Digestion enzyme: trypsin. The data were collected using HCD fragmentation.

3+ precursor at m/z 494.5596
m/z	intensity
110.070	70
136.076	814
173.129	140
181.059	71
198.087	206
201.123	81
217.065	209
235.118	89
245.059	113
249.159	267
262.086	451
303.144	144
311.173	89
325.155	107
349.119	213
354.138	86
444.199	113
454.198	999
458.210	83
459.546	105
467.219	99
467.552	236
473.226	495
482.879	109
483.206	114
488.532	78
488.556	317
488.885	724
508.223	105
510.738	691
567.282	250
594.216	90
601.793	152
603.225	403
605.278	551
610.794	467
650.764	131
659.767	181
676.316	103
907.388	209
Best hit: M[+15.9949]NSLLGC[+71.0371]APHQHS (likely, 75%)
Matched peaks:
* 454.198 = y8²⁺
* 488.885 = precursor-NH3³⁺
* 510.738 = y9²⁺
* 605.278 = y5
* 473.226 = precursor-CH4SO³⁺
* 610.794 = y11²⁺
* 262.086 = b2
* 488.556 = precursor-H2O³⁺
* 567.282 = y10²⁺
* 349.119 = b3
* 907.388 = y8
* 198.087 = b2-CH4SO
* 601.793 = y11-H2O²⁺
* 303.144 = y5²⁺
* 173.129 = int. SL-CO
* 245.059 = b2-NH3
* 444.199 = b4-H2O
* 508.223 = y4
* 676.316 = y6
* 235.118 = int. PH
* 354.138 = y3-NH3
* 201.123 = int. SL
* 110.070 = immonium H